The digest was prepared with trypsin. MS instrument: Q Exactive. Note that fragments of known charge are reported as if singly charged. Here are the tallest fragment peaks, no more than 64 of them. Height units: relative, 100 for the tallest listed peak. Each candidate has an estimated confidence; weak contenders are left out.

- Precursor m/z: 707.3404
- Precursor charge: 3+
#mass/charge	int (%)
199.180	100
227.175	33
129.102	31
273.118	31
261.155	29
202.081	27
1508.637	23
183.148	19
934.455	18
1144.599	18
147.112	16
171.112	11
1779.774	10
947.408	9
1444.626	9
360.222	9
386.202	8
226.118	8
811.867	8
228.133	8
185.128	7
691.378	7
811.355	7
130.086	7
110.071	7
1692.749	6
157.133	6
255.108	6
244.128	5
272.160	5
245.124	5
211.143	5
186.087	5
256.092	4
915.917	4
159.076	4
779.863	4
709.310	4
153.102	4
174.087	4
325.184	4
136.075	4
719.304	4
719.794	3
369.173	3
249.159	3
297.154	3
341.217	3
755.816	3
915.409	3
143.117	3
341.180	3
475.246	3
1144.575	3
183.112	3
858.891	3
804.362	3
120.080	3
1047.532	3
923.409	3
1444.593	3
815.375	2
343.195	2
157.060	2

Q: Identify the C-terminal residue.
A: K, that is, lysine.

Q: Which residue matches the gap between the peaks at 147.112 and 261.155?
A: Observed 114.043, residue mass 114.043, matched to asparagine (N).

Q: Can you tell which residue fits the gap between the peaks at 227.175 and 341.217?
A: They sit 114.042 apart, and that matches asparagine (N) (residue mass 114.043).

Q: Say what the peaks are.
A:
imm(H)	110.071
y1-H2O	129.102
y1-NH3	130.086
imm(Y)	136.075
y1	147.112
AI-CO internal	157.133
SA internal	159.076
NS-CO internal	174.087
AI internal	185.128
AN internal	186.087
a2	199.180
NS internal	202.081
b2	227.175
LN internal	228.133
y2-NH3	244.128
NSA-H2O internal	255.108
y2	261.155
SAI internal	272.160
NSA internal	273.118
b3	341.217
y3-NH3	343.195
y3	360.222
LNSA internal	386.202
y4	475.246
y6	709.310
y12^2+	719.304
y14^2+	811.355
y17^2+	947.408
y13	1508.637
y15	1692.749
y16	1779.774

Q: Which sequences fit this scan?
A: LLNSAIANAEHNYSM[+15.9949]DVNK
ID confidence: 99%

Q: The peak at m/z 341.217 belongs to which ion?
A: Ion b3 is the peak at m/z 341.217: the first 3 residues (LLN), charge 1+.

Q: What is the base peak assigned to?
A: The m/z 199.180 peak is a2, meaning the first 2 residues (LL), charge 1+, minus CO.

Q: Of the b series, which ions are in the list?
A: b2 and b3.

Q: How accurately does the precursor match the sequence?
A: A theoretical m/z of 707.3407 puts the error at -0.5 ppm.